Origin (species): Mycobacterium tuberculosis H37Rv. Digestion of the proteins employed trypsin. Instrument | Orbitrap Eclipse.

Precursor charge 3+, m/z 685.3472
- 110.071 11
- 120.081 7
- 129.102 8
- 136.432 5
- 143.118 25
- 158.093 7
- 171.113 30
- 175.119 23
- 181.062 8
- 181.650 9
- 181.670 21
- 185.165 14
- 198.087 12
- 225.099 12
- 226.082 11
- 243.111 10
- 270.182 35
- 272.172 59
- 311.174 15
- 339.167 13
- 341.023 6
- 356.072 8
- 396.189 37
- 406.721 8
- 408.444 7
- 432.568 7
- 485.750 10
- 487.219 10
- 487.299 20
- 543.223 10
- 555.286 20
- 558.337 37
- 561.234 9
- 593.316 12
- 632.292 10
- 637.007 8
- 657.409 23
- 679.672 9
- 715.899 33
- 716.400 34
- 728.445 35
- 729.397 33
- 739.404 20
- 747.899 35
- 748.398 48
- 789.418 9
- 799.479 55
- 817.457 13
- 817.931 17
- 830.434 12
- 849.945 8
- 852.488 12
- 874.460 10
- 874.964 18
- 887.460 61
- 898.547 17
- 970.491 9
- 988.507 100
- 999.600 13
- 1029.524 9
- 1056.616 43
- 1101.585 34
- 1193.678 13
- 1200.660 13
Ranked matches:
1. QNLGM[Oxidation]PGM[Oxidation]HGTVAAVAALQR (confidence 99%)
PTMs: oxidation on M5 and oxidation on M8 | Precursor error: +0.0 ppm | Bond coverage: 12 of 19 | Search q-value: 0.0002 | Protein match: Acetolactate synthase large subunit IlvB1 (ilvB1, P9WG41) | Residues: 285-304 | Species: Mycobacterium tuberculosis | Observed mass: 2053.020 Da | Stretches of unproven order: Q1-N2, L3-M5, P6-M8, A17-Q19
Matched peaks: imm. H (110.071), y1-17 (158.093), y1 (175.119), b2-18 (225.099), b2-17 (226.082), b2 (243.111), b3-17 (339.167), b4-17 (396.189), y4 (487.299), b5-17 (543.223), y5 (558.337), y6 (657.409), parent-17(3+) (679.672), y15-64(2+) (715.899), y15-64(2+) isotope (716.400), y7 (728.445), y15(2+) (747.899), y15(2+) isotope (748.398), y8 (799.479), y9 (898.547), y10 (999.600), y11 (1056.616), y12 (1193.678)
Probably mixed in: AVVITGTPEQLSR/2 at m/z 685.89, with b2 (171.113), b3 (270.182), y7 (830.434), y8 (887.460), y9 (988.507), y11 (1200.660)